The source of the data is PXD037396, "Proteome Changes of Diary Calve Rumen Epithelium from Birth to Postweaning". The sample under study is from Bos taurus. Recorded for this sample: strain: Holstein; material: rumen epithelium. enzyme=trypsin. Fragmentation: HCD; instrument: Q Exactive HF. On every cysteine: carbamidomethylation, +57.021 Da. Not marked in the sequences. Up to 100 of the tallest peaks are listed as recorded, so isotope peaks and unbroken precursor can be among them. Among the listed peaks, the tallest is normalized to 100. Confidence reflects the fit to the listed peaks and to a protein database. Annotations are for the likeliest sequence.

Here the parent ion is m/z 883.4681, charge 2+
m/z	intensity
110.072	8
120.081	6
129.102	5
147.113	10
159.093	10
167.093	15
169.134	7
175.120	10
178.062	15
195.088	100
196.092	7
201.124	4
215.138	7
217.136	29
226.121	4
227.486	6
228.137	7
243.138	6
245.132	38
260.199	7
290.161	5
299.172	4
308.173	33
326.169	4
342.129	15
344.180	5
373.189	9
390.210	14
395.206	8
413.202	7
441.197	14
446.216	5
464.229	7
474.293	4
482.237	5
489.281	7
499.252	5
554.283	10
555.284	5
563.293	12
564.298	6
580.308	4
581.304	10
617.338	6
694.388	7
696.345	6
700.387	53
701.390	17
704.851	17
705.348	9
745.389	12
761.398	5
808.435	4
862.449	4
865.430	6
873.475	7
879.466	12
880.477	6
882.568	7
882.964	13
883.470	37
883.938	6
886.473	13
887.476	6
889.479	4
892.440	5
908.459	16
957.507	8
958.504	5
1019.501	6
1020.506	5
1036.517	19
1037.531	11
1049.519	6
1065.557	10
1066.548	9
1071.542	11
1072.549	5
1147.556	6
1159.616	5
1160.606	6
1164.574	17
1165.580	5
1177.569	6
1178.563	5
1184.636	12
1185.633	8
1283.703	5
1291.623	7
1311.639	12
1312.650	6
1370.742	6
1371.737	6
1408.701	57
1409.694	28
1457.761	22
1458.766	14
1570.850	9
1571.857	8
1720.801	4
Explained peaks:
ion	m/z
F immonium	120.081
y(1)+	175.120
a(2)+	217.136
b(2)+	245.132
int. PFQ	373.189
y(3)+	390.210
y(7)-NH3++	446.216
y(4)+	489.281
y(5)+	617.338
y(11)-NH3++	696.345
y(11)++	704.851
y(11)++ iso1	705.348
y(6)+	745.389
y(12)++	761.398
y(7)+	908.459
y(8)-NH3+	1019.501
y(8)-NH3+ iso1	1020.506
y(8)+	1036.517
y(9)-NH3+	1147.556
y(9)+	1164.574
y(9)+ iso1	1165.580
y(10)+	1311.639
y(10)+ iso1	1312.650
y(11)+	1408.701
y(11)+ iso1	1409.694
Match: LMIPFQQYQQVSQR - very likely, 90%
Formula: C79H124N22O22S | Monoisotopic mass: 1764.8981 Da | Precursor mass error: +13.3 ppm | Species: Bos taurus
Likely interfering peptide: GHISSVLNAWPEDVIK (2+, m/z 882.97): y(1)+ 147.113, b(2)+ 195.088, y(2)+ 260.199, b(3)+ 308.173, b(4)+ 395.206, y(4)+ 474.293, b(5)+ 482.237, b(6)+ 581.304, b(7)+ 694.388, y(6)+ 700.387, b(8)+ 808.435, b(9)+ 879.466, y(7)+ 886.473, y(8)+ 957.507, y(9)+ 1071.542, y(10)+ 1184.636, y(11)+ 1283.703, y(13)+ 1457.761, y(14)+ 1570.850